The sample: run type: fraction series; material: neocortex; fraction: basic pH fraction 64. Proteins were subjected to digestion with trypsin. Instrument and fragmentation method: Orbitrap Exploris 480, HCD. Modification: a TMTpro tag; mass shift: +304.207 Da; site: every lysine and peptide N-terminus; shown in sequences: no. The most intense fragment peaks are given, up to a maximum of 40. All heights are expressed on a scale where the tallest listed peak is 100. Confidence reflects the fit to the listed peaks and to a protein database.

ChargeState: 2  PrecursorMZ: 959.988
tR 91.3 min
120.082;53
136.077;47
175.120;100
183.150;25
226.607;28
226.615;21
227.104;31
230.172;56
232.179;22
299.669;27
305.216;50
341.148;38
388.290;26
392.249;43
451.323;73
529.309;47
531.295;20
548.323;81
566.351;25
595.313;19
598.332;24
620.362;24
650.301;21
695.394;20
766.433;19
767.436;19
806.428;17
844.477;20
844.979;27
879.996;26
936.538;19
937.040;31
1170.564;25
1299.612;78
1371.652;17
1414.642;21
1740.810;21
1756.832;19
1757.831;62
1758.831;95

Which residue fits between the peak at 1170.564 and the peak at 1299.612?
The separation is 129.048, consistent with glutamate (E) at residue mass 129.043.

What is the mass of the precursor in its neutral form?
1917.961 Da [(m/z − 1.00728) × 2].

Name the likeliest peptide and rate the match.
SIDEGMFSAEPYLR
Confidence in the match: 0.99
Other contenders: nothing close

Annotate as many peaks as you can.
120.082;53 [F immonium]
136.077;47 [Y immonium]
175.120;100 [y1]
183.150;25 [unassigned]
226.607;28 [unassigned]
226.615;21 [unassigned]
227.104;31 [unassigned]
230.172;56 [unassigned]
232.179;22 [unassigned]
299.669;27 [unassigned]
305.216;50 [tag ion]
341.148;38 [unassigned]
388.290;26 [unassigned]
392.249;43 [b1]
451.323;73 [unassigned]
529.309;47 [unassigned]
531.295;20 [y4-NH3]
548.323;81 [y4]
566.351;25 [unassigned]
595.313;19 [unassigned]
598.332;24 [unassigned]
620.362;24 [b3]
650.301;21 [unassigned]
695.394;20 [unassigned]
766.433;19 [unassigned]
767.436;19 [unassigned]
806.428;17 [b5]
844.477;20 [unassigned]
844.979;27 [unassigned]
879.996;26 [unassigned]
936.538;19 [unassigned]
937.040;31 [unassigned]
1170.564;25 [y10]
1299.612;78 [y11]
1371.652;17 [b10]
1414.642;21 [y12]
1740.810;21 [unassigned]
1756.832;19 [unassigned]
1757.831;62 [unassigned]
1758.831;95 [unassigned]

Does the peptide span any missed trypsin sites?
Missed cleavages: none.

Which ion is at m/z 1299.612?
What appears at m/z 1299.612 is y11, namely the last 11 residues (EGMFSAEPYLR), charge 1+.

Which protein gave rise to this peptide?
SH3 and multiple ankyrin repeat domains protein 1 (Shank1, D3YZU1), residues 1291 to 1304.

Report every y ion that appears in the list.
y1, y4, y10, y11 and y12.